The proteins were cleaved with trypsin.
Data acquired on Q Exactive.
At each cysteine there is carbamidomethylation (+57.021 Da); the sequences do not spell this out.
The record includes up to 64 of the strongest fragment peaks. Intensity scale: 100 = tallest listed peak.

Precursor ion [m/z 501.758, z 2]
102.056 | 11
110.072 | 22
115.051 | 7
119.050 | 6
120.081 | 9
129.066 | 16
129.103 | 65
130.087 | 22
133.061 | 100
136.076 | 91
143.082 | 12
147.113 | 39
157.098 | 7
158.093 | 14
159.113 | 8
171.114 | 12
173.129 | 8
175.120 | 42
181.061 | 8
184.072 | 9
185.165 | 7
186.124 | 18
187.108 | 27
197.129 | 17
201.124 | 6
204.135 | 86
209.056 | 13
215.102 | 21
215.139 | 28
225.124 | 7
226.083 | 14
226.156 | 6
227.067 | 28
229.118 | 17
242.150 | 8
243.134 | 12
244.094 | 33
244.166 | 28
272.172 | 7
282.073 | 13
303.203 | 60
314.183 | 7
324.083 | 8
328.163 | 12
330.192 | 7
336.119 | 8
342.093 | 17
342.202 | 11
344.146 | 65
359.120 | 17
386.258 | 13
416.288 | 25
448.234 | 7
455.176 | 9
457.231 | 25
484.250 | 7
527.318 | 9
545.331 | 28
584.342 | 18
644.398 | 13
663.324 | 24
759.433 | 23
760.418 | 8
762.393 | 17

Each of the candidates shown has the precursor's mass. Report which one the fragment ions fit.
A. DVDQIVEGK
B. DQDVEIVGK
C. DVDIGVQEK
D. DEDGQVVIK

Chosen: B (DQDVEIVGK). b and y ions with a match: 4 for A, 9 for B, 2 for C and 1 for D.

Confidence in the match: 99%
Fragment ions:
147.113 y_1
204.135 y_2
303.203 y_3
416.288 y_4
545.331 y_5
644.398 y_6
759.433 y_7
244.094 b_2
359.120 b_3
129.103 y_1-H2O
130.087 y_1-NH3
186.124 y_2-H2O
187.108 y_2-NH3
527.318 y_5-H2O
226.083 b_2-H2O
227.067 b_2-NH3
342.093 b_3-NH3
342.202 internal VEI
344.146 internal DVE
457.231 internal DVEI
102.056 imm(E)